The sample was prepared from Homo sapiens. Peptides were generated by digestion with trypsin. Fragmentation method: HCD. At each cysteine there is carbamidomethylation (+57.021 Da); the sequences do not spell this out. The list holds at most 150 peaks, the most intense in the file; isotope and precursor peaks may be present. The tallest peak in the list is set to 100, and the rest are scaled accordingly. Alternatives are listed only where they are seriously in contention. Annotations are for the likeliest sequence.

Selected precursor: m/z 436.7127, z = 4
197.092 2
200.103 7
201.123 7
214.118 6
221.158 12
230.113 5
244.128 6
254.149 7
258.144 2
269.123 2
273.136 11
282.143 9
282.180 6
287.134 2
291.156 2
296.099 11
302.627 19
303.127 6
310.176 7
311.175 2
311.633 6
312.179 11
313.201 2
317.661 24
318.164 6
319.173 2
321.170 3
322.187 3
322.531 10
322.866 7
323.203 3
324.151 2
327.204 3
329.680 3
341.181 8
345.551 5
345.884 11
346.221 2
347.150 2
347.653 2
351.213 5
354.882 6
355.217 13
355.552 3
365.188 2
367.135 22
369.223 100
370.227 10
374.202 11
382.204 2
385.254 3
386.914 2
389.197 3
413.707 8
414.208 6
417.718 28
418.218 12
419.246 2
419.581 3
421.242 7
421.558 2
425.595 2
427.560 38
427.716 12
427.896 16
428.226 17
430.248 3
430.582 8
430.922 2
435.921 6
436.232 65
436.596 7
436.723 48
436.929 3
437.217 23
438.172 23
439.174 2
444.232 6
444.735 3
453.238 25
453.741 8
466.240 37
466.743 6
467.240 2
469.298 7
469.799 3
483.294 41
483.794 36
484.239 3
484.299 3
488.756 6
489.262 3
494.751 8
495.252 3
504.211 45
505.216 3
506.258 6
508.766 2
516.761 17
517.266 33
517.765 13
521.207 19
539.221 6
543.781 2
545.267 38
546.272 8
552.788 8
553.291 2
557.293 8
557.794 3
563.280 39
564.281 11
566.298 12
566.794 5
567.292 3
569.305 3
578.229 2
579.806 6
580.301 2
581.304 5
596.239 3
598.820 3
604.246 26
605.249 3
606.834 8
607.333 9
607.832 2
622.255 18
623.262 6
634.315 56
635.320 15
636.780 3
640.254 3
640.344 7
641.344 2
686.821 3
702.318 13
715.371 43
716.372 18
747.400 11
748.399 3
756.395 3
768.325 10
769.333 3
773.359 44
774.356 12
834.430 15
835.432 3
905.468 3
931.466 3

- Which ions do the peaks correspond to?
  internal-AGA at 200.103; internal-TAG at 230.113; internal-AAT at 244.128; y(5)++ at 282.143; internal-GAAS at 287.134; b(2) at 296.099; b(6)-H2O++ at 311.633; y(2) at 312.179; y(6)++ at 317.661; y(6)++ M+1 at 318.164; b(7)-H2O++ at 347.150; b(7)-H2O++ M+1 at 347.653; b(3) at 367.135; y(7)++ at 374.202; y(8)++ at 417.718; y(8)++ M+1 at 418.218; y(9)-H2O++ at 444.232; y(9)-H2O++ M+1 at 444.735; y(9)++ at 453.238; y(9)++ M+1 at 453.741; y(10)++ at 488.756; y(10)++ M+1 at 489.262; y(4) at 506.258; y(11)++ at 517.266; y(11)++ M+1 at 517.765; b(5)-H2O at 521.207; b(5) at 539.221; y(12)-H2O++ at 543.781; y(12)++ at 552.788; y(12)++ M+1 at 553.291; y(5) at 563.280; y(5) M+1 at 564.281; b(6)-H2O at 622.255; b(6)-H2O M+1 at 623.262; y(6) at 634.315; y(6) M+1 at 635.320; y(7) at 747.400; y(7) M+1 at 748.399; b(8) at 768.325; b(8) M+1 at 769.333; y(8) at 834.430; y(8) M+1 at 835.432; y(9) at 905.468

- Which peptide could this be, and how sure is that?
  (carb)-DHAATTAGAASLAGGHHR, secure

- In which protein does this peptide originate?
  General transcription factor IIE subunit 1 (GTF2E1, P29083), residues 219 to 236.

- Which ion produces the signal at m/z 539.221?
  m/z: 539.221 | Ion: b(5) | Description: the first 5 residues (DHAAT), charge 1+